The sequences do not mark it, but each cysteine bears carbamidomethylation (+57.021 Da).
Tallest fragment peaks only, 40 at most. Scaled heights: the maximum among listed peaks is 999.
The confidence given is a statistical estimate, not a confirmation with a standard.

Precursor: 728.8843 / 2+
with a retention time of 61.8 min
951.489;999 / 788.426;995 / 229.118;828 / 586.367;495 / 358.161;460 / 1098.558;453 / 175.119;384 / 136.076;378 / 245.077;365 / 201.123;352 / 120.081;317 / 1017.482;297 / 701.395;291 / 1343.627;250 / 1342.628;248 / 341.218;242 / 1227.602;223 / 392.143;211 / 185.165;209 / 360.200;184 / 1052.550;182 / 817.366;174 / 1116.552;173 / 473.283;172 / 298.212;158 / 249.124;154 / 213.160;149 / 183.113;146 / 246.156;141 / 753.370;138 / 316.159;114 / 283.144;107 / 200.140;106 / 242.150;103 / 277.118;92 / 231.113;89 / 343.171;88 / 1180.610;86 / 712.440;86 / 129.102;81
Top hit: VLQVSIYM(ox)GQFR
Probability: 90%
PTMs: oxidation on M8
Molecular formula: C66H105N17O18S
Explained intensity: 25%
Bonds covered: 5 of 11
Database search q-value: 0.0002
Observed mass: 1455.754 Da
Order not fixed by the main ion series: V1-L2, S5-I6, Y7-F11
Fragment matches: y1 175.119, y6 817.366, y8 1017.482, y9 1116.552, b2 213.160, b3 341.218, y6-CH4SO 753.370, y9-CH4SO 1052.550, y10-CH4SO 1180.610, a2 185.165, Imm-F 120.081, Imm-Y 136.076

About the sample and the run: The sample: organism: Metallosphaera javensis; material: whole cells; treatment: none (host monoculture). Peptides were generated by digestion with trypsin. Fragmentation: HCD; instrument: Orbitrap Exploris 480.